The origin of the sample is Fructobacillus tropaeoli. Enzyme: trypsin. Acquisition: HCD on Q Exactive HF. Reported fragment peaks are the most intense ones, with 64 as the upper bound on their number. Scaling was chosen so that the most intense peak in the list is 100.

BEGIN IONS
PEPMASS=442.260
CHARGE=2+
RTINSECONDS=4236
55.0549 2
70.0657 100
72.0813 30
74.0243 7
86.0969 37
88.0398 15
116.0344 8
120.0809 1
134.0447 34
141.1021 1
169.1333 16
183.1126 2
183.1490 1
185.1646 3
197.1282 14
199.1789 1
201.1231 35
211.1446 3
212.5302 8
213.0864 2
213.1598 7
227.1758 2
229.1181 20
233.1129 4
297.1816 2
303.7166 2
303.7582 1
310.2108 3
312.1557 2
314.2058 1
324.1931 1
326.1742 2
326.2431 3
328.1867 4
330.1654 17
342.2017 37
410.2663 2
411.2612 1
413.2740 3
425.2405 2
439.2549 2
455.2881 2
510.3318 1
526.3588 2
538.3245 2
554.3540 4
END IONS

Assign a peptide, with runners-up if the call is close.
DLIVLPVD [0.98]

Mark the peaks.
y(1) 134.0447, y(2) 233.1129, y(3) 330.1654, b(2) 229.1181, b(3) 342.2017, b(5) 554.3540, y(1)-H2O 116.0344, y(3)-H2O 312.1557, y(4)-H2O 425.2405, b(3)-H2O 324.1931, a(1) 88.0398, a(2) 201.1231, a(3) 314.2058, a(5) 526.3588, PV-CO internal 169.1333, LP-CO internal 183.1490, IV-CO internal 185.1646, PV internal 197.1282, LI-CO internal 199.1789, LP internal 211.1446, IV internal 213.1598, LI internal 227.1758, VLP internal 310.2108, LIV internal 326.2431, imm P 70.0657, imm V 72.0813, imm L/I 86.0969

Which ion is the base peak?
Ion imm P is the peak at m/z 70.0657: the immonium ion of proline.